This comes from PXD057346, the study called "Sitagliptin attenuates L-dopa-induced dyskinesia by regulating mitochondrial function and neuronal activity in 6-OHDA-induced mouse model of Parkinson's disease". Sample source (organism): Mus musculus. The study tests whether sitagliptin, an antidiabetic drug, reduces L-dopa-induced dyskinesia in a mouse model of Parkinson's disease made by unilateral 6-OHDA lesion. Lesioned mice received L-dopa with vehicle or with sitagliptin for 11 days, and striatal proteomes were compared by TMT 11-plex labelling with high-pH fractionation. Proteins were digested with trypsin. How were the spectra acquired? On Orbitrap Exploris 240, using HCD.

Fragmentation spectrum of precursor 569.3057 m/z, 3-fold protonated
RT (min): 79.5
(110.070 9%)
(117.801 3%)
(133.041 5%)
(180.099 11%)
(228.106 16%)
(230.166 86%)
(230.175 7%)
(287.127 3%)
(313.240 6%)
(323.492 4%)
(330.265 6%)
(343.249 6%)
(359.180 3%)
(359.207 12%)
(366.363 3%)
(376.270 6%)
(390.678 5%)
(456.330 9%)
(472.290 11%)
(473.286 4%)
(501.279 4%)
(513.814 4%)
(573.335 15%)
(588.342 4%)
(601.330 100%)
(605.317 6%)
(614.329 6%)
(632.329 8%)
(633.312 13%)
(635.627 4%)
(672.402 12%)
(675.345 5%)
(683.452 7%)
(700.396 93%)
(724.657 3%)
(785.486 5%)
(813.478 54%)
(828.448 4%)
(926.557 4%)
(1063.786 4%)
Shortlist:
#1 [TMT6plex]-ELEVLLM[Oxidation]C[Carbamidomethyl]N[Ammonia-loss]K[TMT6plex]: 75%
#2 something else: 25%
What each peak is: y1 (376.270), y2 (473.286), y3 (633.312), y4(2+) (390.678), b1 (359.207), b2 (472.290), b3 (601.330), b4 (700.396), b5 (813.478), b6 (926.557), a3 (573.335), a4 (672.402), a5 (785.486), C(cam) immonium (133.041), tag ion (230.166)